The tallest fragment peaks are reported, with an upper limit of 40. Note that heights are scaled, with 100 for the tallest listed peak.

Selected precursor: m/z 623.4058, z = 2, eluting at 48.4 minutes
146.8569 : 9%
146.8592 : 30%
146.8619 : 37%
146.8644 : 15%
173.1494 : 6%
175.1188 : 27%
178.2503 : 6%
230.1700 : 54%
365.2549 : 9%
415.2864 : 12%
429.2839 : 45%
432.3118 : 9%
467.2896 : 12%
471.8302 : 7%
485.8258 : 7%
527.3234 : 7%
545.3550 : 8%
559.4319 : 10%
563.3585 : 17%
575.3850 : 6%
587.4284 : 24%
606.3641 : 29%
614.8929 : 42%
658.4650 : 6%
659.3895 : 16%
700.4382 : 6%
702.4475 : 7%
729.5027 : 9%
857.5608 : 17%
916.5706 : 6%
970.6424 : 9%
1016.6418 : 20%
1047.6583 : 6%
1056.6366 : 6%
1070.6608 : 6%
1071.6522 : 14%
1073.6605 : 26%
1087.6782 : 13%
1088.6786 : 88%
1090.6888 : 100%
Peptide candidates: {"[+229.1629]-K[+229.1629]AAQITR": 0.99}
Theoretical neutral mass: 1244.7971 Da | Error: -0.0 ppm | Cleavages seen: 6 of 6 | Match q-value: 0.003
Ion assignments: {"175.12": "y1", "659.39": "y6", "587.43": "b1", "658.47": "b2", "729.50": "b3", "857.56": "b4", "429.28": "b4 2+", "970.64": "b5", "485.83": "b5 2+", "559.43": "a1", "614.89": "parent-NH3 2+", "230.17": "whole tag"}

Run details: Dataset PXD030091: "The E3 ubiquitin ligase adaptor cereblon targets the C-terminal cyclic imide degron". The study's record names Homo sapiens and Bos taurus. Recorded for this sample: strain: HEK293T; material: cells. Cleaved with trypsin. Mass spectrometer Orbitrap Fusion Lumos, fragmentation HCD.